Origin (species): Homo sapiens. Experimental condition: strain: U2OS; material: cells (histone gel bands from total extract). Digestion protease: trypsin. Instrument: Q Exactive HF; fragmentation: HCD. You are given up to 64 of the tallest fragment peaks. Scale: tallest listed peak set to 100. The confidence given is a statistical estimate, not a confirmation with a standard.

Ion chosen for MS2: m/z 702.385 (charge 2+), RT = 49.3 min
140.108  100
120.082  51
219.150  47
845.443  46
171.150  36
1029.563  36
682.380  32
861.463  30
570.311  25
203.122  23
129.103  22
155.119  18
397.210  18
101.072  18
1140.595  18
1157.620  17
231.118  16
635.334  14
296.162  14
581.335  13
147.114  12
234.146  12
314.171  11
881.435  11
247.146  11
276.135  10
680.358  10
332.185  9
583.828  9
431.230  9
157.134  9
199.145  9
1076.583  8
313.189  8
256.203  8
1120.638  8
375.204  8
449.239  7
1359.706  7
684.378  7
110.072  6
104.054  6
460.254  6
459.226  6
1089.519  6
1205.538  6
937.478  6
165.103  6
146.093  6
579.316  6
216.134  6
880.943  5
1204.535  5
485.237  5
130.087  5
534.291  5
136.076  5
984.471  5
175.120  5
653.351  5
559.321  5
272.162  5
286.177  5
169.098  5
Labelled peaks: 120.082 is immonium F; 219.150 is a2; 845.443 is y6; 1029.563 is y7; 682.380 is y5; 570.311 is y8-H2O 2+; 129.103 is y1-H2O; 397.210 is y3; 101.072 is immonium Q; 1140.595 is y8-NH3; 1157.620 is y8; 581.335 is y4; 147.114 is y1; 234.146 is y2; 247.146 is b2; 276.135 is internal-FQ; 431.230 is internal-K[Propionyl]YT-H2O; 313.189 is internal-QK[Propionyl]; 375.204 is b3; 449.239 is internal-K[Propionyl]YT; 460.254 is internal-FQK[Propionyl]; 579.316 is y8 2+; 216.134 is y2-H2O; 130.087 is y1-NH3; 136.076 is immonium Y; 559.321 is b4; 286.177 is internal-TK[Propionyl]
Candidate: VFQK[Propionyl]YTK[Propionyl]YSK (90%)
PTMs: propionylation on K4 and propionylation on K7
Formula: C68H102N14O18
Monoisotopic mass: 1402.7497 Da
Protein match: Annexin A1 (ANXA1, P04083)
Measured neutral mass: 1402.755 Da
Order not shown by the fragments: V1-F2